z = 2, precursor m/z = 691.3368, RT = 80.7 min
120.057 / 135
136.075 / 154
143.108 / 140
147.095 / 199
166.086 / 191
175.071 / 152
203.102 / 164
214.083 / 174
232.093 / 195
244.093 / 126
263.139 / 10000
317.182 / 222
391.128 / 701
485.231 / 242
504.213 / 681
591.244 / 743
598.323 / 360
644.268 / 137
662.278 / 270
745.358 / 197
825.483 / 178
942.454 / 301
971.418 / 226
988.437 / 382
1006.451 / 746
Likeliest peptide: SSGLASIM[Oxidation]NEIPF [high, 90%]
Modifications: oxidation on M8
Theoretical neutral mass: 1380.6595 Da
Explained intensity: 85%
Measured neutral mass: 1380.659 Da
Residues the ladder does not order: L4-E10
Matched peaks:
mz,ion
166.09,y1
175.07,b2
214.08,b3-H2O
232.09,b3
244.09,internal NE
263.14,y2
391.13,internal M[Oxidation]NE
485.23,b6-H2O
504.21,internal IM[Oxidation]NE
598.32,b7-H2O
745.36,b8-H2O
942.45,b10-CH4SO
988.44,b10-H2O
1006.45,b10

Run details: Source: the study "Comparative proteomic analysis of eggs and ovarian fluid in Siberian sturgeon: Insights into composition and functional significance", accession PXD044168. Species sampled: Acipenser baerii. Protease: trypsin. What were the spectra measured on? Orbitrap Exploris 480.